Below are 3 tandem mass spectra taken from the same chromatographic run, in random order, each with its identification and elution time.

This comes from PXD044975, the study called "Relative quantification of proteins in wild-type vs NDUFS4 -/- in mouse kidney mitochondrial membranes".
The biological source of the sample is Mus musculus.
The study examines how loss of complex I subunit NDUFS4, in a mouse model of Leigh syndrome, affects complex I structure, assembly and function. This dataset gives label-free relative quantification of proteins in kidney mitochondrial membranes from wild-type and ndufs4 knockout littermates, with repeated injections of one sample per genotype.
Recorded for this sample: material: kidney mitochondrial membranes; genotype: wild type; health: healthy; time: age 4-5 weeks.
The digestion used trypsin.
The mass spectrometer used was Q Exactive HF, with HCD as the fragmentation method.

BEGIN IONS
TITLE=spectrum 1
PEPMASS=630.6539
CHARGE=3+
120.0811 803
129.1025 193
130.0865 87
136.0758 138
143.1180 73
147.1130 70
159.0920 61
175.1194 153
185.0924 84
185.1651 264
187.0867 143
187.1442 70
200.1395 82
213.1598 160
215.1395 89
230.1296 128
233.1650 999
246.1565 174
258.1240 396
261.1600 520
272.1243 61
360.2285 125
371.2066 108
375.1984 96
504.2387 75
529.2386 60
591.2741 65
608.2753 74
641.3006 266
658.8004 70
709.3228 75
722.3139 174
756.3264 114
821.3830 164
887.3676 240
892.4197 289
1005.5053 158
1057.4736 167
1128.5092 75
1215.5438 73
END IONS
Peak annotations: y(1) +R = 175.1194, y(2) +A = 246.1565, y(3) +E = 375.1984, y(4) +E = 504.2387, y(5) +H = 641.3006, y(6) +D = 756.3264, y(7) +M = 887.3676, y(9) +GI = 1057.4736, y(9)^2 = 529.2386, y(10) +A = 1128.5092, y(11) +S = 1215.5438, y(11)^2 = 608.2753, y(12)^2 +T = 658.8004, y(13)^2 +T = 709.3228, b(2) +FI = 261.1600, b(3) +V = 360.2285, a(2) = 233.1650, internal-IV-28 = 185.1651, internal-LT-28 = 187.1442, internal-IV = 213.1598, internal-LT = 215.1395, F immonium = 120.0811
Hits: {"FIVLTTSAGIMDHEEAR": 0.99}
RT (min): 42.3

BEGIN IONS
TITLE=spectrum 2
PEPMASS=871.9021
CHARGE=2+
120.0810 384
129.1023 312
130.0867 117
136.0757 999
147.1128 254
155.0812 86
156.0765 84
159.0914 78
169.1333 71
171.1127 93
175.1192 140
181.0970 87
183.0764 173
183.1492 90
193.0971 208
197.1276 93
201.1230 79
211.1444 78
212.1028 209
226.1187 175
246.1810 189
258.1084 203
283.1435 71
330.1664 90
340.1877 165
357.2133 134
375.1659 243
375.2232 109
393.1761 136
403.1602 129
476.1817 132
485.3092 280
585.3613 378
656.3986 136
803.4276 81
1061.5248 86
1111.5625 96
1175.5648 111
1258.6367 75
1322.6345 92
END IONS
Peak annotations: y(1) +K = 147.1128, y(2) +V = 246.1810, y(3) +E = 375.2232, y(5) +PI = 585.3613, y(6) +A = 656.3986, y(7) +M[Oxidation] = 803.4276, y(9) +EE = 1061.5248, y(10) +N = 1175.5648, y(11) +F = 1322.6345, b(3) +EAG = 258.1084, y(1)-18 = 129.1023, y(1)-17 = 130.0867, y(3)-18 = 357.2133, y(10)-64 = 1111.5625, y(11)-64 = 1258.6367, b(2)-18 = 183.0764, b(4)-18 = 403.1602, internal-PI-28 = 183.1492, internal-PI = 211.1444, internal-PIE = 340.1877, F immonium = 120.0810, Y immonium = 136.0757
Hits: {"EAGYFNEEM[Oxidation]APIEVK": 0.99}
RT (min): 39.9

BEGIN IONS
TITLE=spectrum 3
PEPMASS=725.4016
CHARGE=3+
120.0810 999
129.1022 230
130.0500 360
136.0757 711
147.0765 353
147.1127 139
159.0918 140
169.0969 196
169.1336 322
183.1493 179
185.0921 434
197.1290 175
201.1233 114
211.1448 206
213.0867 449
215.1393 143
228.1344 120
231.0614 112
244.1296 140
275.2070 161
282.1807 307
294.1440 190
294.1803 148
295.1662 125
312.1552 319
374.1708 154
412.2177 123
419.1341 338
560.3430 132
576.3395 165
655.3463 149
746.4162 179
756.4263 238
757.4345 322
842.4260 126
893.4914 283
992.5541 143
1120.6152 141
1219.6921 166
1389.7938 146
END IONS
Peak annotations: y(1) +K = 147.1127, y(2) +K = 275.2070, y(5) +GLD = 560.3430, y(6) +W = 746.4162, y(7) +F = 893.4914, y(8) +V = 992.5541, y(9) +Q = 1120.6152, y(10) +V = 1219.6921, y(12) +GI = 1389.7938, b(2) +DP = 213.0867, b(3) +V = 312.1552, b(9) = 842.4260, y(1)-18 = 129.1022, b(3)-18 = 294.1440, a(2) = 185.0921, internal-PV-28 = 169.1336, internal-PV = 197.1290, internal-VT = 201.1233, internal-TL = 215.1393, internal-VQ = 228.1344, internal-DK = 244.1296, F immonium = 120.0810, W immonium = 159.0918
Hits: {"DPVTSATLGIVQVFWGLDKK": 0.99}
RT (min): 72.8